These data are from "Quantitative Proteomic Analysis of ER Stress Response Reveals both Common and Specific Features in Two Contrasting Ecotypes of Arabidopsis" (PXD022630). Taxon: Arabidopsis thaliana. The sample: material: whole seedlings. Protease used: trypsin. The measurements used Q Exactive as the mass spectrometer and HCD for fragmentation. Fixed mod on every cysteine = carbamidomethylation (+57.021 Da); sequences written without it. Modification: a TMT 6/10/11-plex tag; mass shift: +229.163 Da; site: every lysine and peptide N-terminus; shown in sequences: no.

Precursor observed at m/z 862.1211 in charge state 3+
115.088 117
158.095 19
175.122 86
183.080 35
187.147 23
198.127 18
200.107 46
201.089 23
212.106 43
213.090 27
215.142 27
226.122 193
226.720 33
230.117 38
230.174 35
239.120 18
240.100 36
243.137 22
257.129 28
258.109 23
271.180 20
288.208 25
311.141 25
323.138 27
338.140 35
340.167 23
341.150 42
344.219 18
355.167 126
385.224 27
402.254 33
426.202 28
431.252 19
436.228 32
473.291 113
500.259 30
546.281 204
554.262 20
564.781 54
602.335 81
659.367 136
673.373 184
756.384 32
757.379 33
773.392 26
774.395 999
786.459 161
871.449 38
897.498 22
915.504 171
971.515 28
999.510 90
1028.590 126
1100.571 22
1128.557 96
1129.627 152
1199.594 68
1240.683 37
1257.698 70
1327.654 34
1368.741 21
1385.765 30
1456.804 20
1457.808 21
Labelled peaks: y1 at 175.12; y2 at 288.21; y3 at 402.25; y4 at 473.29; y5 at 602.34; y6 at 673.37; y7 at 786.46; y8 at 915.50; y9 at 1028.59; y11 at 1257.70; y12 at 1385.77; y13 at 1456.80; b1 at 344.22; b2 at 431.25; b3 at 546.28; b4 at 659.37; b5 at 774.40; b6 at 871.45; b7 at 999.51; b8 at 1128.56; b9 at 1199.59; b10 at 1327.65; y1-NH3 at 158.10; y2-NH3 at 271.18; y3-NH3 at 385.22; y8-H2O at 897.50; y11-NH3 at 1240.68; y12-NH3 at 1368.74; b5-H2O at 756.38; a7 at 971.52; a8 at 1100.57; internal-EA-H2O at 183.08; internal-TL-CO at 187.15; internal-PQ-CO at 198.13; internal-AQ at 200.11; internal-EA at 201.09; internal-QT-H2O at 212.11; internal-DP at 213.09; internal-TL at 215.14; internal-PQ at 226.12; internal-QT at 230.12; internal-QE-H2O at 240.10; internal-LE at 243.14; internal-QQ at 257.13; internal-QE at 258.11; internal-DPQ at 341.15; internal-PQE at 355.17; internal-PQEA at 426.20; internal-PQEAQ at 554.26; cleaved tag at 230.17; y13 iso1 at 1457.81
Candidates:
- NSDIDPQEAQQTLEIAEANLR (prob. 99%)
Chemical formula: C105[13C]4H179N30[15N]O41
Calculated mass: 2583.2979 Da
Precursor error: +16.8 ppm
Explained intensity: 87%
Cleavages seen: 19 of 20
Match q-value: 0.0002
Source protein: ATP synthase epsilon chain, chloroplastic (atpE, P09468)
Residues: 84-104
Taxon: Arabidopsis thaliana
Measured neutral mass: 2583.341 Da